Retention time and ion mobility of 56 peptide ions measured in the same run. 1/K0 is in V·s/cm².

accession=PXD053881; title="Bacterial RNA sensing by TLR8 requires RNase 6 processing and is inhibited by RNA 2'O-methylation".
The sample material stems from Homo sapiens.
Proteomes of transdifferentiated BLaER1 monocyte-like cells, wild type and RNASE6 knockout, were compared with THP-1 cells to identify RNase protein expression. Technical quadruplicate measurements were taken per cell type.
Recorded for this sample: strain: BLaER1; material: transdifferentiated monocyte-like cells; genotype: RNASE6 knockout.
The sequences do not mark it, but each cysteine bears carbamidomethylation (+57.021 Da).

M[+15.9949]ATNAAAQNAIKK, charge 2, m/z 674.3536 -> 1/K0 0.994, RT 6.9 min
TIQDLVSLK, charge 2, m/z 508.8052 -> 1/K0 0.832, RT 56.9 min
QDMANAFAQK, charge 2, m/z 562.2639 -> 1/K0 0.894, RT 23.7 min
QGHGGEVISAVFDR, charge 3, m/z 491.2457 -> 1/K0 0.784, RT 31.5 min
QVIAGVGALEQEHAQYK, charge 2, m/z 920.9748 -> 1/K0 1.197, RT 43.5 min
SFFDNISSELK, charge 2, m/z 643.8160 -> 1/K0 0.933, RT 76.0 min
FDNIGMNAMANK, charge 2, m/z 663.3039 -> 1/K0 0.957, RT 42.1 min
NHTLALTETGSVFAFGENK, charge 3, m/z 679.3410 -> 1/K0 0.871, RT 68.2 min
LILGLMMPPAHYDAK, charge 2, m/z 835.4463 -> 1/K0 1.104, RT 73.3 min
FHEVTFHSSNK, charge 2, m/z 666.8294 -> 1/K0 0.944, RT 9.5 min
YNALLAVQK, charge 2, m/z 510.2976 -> 1/K0 0.846, RT 35.9 min
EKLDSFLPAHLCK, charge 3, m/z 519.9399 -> 1/K0 0.821, RT 49.8 min
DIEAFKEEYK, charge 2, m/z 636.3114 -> 1/K0 0.949, RT 33.5 min
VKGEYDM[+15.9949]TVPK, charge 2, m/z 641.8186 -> 1/K0 0.925, RT 10.0 min
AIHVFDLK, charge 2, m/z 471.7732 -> 1/K0 0.828, RT 40.1 min
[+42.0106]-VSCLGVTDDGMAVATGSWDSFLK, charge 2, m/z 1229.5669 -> 1/K0 1.341, RT 90.4 min
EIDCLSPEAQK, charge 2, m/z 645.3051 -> 1/K0 0.923, RT 24.4 min
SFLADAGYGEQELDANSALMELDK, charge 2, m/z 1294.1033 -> 1/K0 1.303, RT 85.0 min
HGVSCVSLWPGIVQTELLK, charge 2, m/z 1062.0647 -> 1/K0 1.237, RT 83.4 min
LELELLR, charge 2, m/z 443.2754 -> 1/K0 0.802, RT 64.9 min
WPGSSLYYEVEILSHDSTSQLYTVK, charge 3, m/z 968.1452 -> 1/K0 1.027, RT 88.5 min
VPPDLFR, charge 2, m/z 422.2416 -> 1/K0 0.788, RT 21.9 min
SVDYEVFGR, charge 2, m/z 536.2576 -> 1/K0 0.862, RT 45.4 min
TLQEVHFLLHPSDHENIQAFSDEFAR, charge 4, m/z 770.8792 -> 1/K0 0.943, RT 74.3 min
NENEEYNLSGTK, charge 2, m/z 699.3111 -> 1/K0 0.937, RT 16.7 min
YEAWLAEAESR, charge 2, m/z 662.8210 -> 1/K0 0.963, RT 52.3 min
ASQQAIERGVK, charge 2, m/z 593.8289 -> 1/K0 0.942, RT 9.6 min
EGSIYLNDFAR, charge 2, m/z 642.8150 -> 1/K0 0.947, RT 55.3 min
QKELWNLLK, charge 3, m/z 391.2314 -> 1/K0 0.730, RT 57.0 min
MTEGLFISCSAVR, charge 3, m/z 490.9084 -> 1/K0 0.767, RT 66.5 min
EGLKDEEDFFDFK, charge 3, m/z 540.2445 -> 1/K0 0.817, RT 69.6 min
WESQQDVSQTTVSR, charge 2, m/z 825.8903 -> 1/K0 1.028, RT 24.1 min
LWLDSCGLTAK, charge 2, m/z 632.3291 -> 1/K0 0.940, RT 62.4 min
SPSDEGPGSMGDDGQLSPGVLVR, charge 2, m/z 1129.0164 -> 1/K0 1.195, RT 63.8 min
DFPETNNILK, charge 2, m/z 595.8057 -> 1/K0 0.896, RT 55.2 min
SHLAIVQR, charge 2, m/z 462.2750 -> 1/K0 0.828, RT 19.4 min
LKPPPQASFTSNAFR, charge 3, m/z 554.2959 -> 1/K0 0.806, RT 44.6 min
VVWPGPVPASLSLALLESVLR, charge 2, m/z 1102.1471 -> 1/K0 1.278, RT 95.3 min
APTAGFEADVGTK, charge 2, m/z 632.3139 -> 1/K0 0.917, RT 29.8 min
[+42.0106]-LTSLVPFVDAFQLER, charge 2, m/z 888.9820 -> 1/K0 1.105, RT 95.0 min
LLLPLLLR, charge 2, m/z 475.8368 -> 1/K0 0.839, RT 86.0 min
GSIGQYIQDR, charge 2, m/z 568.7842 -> 1/K0 0.888, RT 34.0 min
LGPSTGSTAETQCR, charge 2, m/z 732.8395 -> 1/K0 0.966, RT 12.3 min
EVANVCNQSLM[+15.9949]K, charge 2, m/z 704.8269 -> 1/K0 0.972, RT 18.2 min
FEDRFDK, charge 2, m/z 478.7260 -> 1/K0 0.818, RT 11.9 min
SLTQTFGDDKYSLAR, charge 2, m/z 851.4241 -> 1/K0 1.084, RT 45.7 min
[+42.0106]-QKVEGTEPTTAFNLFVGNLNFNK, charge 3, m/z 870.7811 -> 1/K0 0.949, RT 84.6 min
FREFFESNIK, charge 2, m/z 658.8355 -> 1/K0 0.935, RT 43.4 min
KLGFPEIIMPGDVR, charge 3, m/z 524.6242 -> 1/K0 0.802, RT 73.7 min
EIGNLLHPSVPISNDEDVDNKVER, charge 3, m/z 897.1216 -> 1/K0 1.009, RT 59.3 min
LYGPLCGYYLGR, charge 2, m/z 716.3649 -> 1/K0 0.991, RT 69.5 min
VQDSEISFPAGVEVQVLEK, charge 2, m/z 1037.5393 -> 1/K0 1.193, RT 79.3 min
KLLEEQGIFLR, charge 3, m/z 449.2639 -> 1/K0 0.760, RT 53.7 min
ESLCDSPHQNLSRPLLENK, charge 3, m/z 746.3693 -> 1/K0 0.911, RT 34.1 min
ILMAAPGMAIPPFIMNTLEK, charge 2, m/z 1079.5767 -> 1/K0 1.225, RT 92.7 min
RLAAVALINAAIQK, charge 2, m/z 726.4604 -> 1/K0 1.021, RT 68.0 min